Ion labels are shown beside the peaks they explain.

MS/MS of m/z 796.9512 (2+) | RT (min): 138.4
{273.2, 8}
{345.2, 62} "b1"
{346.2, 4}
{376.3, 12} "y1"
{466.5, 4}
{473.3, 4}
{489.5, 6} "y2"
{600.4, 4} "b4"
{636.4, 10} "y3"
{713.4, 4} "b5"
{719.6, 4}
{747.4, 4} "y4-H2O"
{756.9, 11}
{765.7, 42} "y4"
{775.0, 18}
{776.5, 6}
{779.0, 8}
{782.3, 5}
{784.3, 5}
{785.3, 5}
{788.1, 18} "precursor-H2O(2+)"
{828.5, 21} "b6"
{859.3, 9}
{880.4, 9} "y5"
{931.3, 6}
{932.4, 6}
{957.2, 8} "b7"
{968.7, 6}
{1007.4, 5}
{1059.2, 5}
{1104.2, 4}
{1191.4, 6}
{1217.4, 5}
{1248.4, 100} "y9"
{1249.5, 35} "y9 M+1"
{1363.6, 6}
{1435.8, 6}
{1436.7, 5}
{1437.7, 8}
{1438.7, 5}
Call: [TMT6plex]-DGPTLDEFLK[TMT6plex] [99%]
Modified residues: a TMT 6/10/11-plex tag on the N-terminus and a TMT 6/10/11-plex tag on K10
Formula: C67[13C]8H119N13[15N]2O22
Source protein: Protein NYNRIN (NYNRIN, Q9P2P1)
Location: 936-945
Neutral mass: 1591.888 Da
Residues the ladder does not order: G2-T4

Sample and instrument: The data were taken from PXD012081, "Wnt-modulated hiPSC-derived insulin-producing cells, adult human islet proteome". Taxon: Homo sapiens. The sample: run type: fraction series; material: hiPSC-derived pancreatic endocrine cells and adult pancreatic islets (mixed in TMT pool); extract: basic pH reversed-phase peptide fraction. The enzyme used for digestion was trypsin. Instrument used: Orbitrap Fusion. Fragmentation used: CID. Low-resolution MS/MS; allow 0.5 m/z on fragment masses.